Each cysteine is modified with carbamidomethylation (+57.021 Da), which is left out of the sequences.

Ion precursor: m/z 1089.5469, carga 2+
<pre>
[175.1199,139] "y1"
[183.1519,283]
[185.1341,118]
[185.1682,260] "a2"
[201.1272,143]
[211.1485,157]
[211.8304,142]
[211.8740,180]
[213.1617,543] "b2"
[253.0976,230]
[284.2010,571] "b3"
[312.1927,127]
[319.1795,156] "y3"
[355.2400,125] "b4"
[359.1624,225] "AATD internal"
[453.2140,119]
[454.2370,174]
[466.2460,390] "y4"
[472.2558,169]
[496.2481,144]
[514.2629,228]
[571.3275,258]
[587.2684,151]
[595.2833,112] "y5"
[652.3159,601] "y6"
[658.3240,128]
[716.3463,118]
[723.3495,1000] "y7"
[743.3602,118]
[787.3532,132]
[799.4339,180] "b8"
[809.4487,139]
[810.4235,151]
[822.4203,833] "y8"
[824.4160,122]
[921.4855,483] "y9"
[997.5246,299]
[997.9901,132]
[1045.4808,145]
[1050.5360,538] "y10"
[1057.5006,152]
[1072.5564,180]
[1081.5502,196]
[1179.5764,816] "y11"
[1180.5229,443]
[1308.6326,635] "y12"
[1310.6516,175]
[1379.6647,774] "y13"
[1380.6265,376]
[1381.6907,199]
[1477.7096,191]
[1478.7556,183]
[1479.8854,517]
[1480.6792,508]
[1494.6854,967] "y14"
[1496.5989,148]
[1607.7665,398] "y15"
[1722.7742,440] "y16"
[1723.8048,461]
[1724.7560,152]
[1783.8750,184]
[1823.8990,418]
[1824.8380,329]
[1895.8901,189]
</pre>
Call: VLAATDLDAEEEVVAGEFGSR
Confidence: 99%
Not ruled out: nothing close
Mods: none; Molecular formula: C93H148N24O36; Calculated monoisotopic mass: 2177.0488 Da; Intensity explained: 53%; Taxon: Homo sapiens; Residues whose order the peaks leave open: V1-L2, G19-S20

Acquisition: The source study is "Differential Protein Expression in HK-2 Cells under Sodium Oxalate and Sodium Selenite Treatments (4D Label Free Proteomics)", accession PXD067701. Organism: Homo sapiens. Recorded for this sample: strain: HK-2; material: cells. The enzyme used for digestion was trypsin. The instrument in this experiment was Q Exactive; ions were fragmented by HCD.